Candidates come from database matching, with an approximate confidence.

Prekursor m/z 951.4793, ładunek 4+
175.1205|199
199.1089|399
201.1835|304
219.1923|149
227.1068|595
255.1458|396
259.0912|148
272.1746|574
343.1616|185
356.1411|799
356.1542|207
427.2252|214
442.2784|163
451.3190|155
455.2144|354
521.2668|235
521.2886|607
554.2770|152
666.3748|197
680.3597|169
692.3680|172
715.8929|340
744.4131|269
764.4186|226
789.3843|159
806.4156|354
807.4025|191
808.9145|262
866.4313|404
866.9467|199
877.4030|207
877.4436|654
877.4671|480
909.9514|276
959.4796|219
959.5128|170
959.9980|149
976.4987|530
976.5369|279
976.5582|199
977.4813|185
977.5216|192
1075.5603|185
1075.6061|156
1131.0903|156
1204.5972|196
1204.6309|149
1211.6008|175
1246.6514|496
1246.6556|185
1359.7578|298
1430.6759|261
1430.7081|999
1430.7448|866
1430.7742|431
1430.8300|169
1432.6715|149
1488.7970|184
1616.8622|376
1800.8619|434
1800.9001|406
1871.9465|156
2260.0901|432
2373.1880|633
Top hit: [+304.2054]-TDSRPSIANLAGEN[+0.9840]SVIDNLPEEVVANSYGLPR - 0.95
Modifications: an iTRAQ 8-plex tag on the N-terminus and deamidation on N14; Molecular formula: C156[13C]7H264N45[15N]O58; Mass error: -11.7 ppm; Backbone bonds with an ion: 20 of 32; Order taken from the database: T1-D2, S3-R4, P5-N9, I17-L20, P21-E22, S28-Y29, G30-L31
Peak assignments:
175.1205|199 "y1"
199.1089|399 "none"
201.1835|304 "none"
219.1923|149 "none"
227.1068|595 "none"
255.1458|396 "y2-17"
259.0912|148 "internal-EE"
272.1746|574 "y2"
343.1616|185 "internal-IDN"
356.1411|799 "none"
356.1542|207 "none"
427.2252|214 "none"
442.2784|163 "y4"
451.3190|155 "none"
455.2144|354 "internal-PEEV"
521.2668|235 "none"
521.2886|607 "b2"
554.2770|152 "none"
666.3748|197 "none"
680.3597|169 "none"
692.3680|172 "y6"
715.8929|340 "b11(2+)"
744.4131|269 "b12(2+)"
764.4186|226 "b4"
789.3843|159 "y7-17"
806.4156|354 "y7"
807.4025|191 "none"
808.9145|262 "none"
866.4313|404 "b14(2+)"
866.9467|199 "none"
877.4030|207 "none"
877.4436|654 "y8"
877.4671|480 "none"
909.9514|276 "b15(2+)"
959.4796|219 "b16(2+)"
959.5128|170 "none"
959.9980|149 "none"
976.4987|530 "none"
976.5369|279 "y9"
976.5582|199 "none"
977.4813|185 "none"
977.5216|192 "none"
1075.5603|185 "none"
1075.6061|156 "y10"
1131.0903|156 "none"
1204.5972|196 "none"
1204.6309|149 "y11"
1211.6008|175 "none"
1246.6514|496 "none"
1246.6556|185 "b9"
1359.7578|298 "b10"
1430.6759|261 "none"
1430.7081|999 "none"
1430.7448|866 "y13"
1430.7742|431 "b11"
1430.8300|169 "none"
1432.6715|149 "none"
1488.7970|184 "none"
1616.8622|376 "b13"
1800.8619|434 "none"
1800.9001|406 "b15-18"
1871.9465|156 "none"
2260.0901|432 "none"
2373.1880|633 "b20"

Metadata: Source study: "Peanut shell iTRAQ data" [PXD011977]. Taxonomy: Arachis hypogaea. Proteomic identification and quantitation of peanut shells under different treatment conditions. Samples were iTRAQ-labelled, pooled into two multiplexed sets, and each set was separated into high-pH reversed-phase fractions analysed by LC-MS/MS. Recorded for this sample: run type: fraction series; material: shell; extract: high-pH reversed-phase peptide fraction; itraq channels: mixed treatment conditions. The protease used was trypsin. The experiment used TripleTOF 5600 as its mass spectrometer.